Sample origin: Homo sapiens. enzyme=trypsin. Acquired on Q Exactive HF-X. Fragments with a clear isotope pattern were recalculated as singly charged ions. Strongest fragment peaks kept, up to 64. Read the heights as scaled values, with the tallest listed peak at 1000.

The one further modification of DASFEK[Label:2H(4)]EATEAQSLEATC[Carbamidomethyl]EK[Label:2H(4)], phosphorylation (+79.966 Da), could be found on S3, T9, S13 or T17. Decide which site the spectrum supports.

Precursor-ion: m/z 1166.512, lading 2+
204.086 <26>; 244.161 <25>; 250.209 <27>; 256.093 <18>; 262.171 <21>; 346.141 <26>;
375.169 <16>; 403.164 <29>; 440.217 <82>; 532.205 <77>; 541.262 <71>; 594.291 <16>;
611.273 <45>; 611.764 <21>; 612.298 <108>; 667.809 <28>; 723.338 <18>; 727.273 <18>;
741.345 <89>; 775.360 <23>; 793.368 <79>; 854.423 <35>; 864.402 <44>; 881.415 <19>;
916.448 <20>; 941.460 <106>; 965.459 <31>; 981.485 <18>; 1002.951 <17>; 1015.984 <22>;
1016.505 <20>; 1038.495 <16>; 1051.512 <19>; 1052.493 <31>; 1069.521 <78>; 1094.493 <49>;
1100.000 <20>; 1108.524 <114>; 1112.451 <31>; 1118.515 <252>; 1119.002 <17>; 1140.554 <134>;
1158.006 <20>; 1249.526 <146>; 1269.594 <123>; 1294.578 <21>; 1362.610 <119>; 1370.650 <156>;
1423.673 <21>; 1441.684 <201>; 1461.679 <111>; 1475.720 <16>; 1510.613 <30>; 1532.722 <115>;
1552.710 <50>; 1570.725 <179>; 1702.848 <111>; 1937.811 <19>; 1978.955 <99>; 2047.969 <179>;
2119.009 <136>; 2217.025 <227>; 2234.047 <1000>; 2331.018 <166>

The peptide is DAS[Phospho]FEK[Label:2H(4)]EATEAQSLEATC[Carbamidomethyl]EK[Label:2H(4)], with the modification on S3. Evidence: y12 at 1370.650, y13 at 1441.684 and y14 at 1570.725. Fits S3. Does not fit T9. Modification at S3 explains y12 at 1370.650, y13 at 1441.684 and y14 at 1570.725; modification at S13 does not. A modification at S3 accounts for y12 at 1370.650, y13 at 1441.684 and y14 at 1570.725, whereas one at T17 does not.

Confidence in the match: 99%
Fragment assignments:
  1441.684 y13
  2047.969 y18-H3PO4
  1570.725 y14
  1370.650 y12
  2119.009 y19-H3PO4
  1140.554 y10
  1269.594 y11
  1702.848 y15
  612.298 y5
  941.460 y8
  1978.955 y17
  741.345 y6
  440.217 y3
  793.368 b7-H3PO4
  1069.521 y9
  532.205 b5-H3PO4
  541.262 y4
  1552.710 y14-H2O
  1094.493 b10-H3PO4
  864.402 b8-H3PO4
  854.423 y7
  1052.493 y9-NH3
  965.459 b9-H3PO4
  403.164 b4-H3PO4
  1423.673 y13-H2O
  262.171 y2-H2O
  1158.006 prec-NH3²⁺
  916.448 y16²⁺
  1100.000 y19-H2O²⁺
  1051.512 y9-H2O
  256.093 b3-H3PO4
  723.338 y6-H2O
  594.291 y5-H2O